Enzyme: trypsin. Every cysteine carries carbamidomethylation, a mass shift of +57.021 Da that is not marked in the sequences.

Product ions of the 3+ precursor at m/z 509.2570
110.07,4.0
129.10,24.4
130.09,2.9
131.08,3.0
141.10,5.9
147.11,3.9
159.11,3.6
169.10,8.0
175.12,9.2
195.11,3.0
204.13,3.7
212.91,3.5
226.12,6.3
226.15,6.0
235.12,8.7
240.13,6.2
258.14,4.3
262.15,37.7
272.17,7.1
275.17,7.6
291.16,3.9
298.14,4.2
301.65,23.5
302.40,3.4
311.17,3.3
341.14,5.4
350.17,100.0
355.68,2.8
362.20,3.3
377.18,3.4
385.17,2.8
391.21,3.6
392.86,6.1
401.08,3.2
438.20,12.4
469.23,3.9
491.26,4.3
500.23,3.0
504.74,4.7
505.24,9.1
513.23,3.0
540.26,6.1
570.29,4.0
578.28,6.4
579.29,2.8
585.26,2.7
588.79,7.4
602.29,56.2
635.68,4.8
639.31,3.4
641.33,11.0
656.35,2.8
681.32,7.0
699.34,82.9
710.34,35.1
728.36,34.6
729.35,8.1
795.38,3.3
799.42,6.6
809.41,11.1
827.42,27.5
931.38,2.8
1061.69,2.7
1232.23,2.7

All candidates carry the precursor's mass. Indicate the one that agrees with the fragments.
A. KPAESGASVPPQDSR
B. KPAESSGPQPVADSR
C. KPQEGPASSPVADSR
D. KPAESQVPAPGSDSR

KPAESGASVPPQDSR, choice A.

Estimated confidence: very high, 99%
Explained peaks:
- y(6)^2, 350.17
- y(6), 699.34
- y(5), 602.29
- y(2), 262.15
- b(8)-H2O, 710.34
- b(8), 728.36
- b(9), 827.42
- y(5)^2, 301.65
- int(PPQD), 438.20
- b(9)-H2O, 809.41
- b(7), 641.33
- y(1), 175.12
- y(4), 505.24
- b(8) iso1, 729.35
- int(PA), 169.10
- y(6)-H2O, 681.32
- a(9), 799.42
- int(PQ), 226.12
- int(ASV-H2O), 240.13
- b(2), 226.15
- int(PA-CO), 141.10
- int(PQD), 341.14
- int(ASV), 258.14
- int(PAE), 298.14
- b(6), 570.29
- y(3), 377.18
- int(PP), 195.11
- int(PAESGA), 513.23
- b(8)-H2O^2, 355.68
- int(PAES), 385.17
- y(5)-NH3, 585.26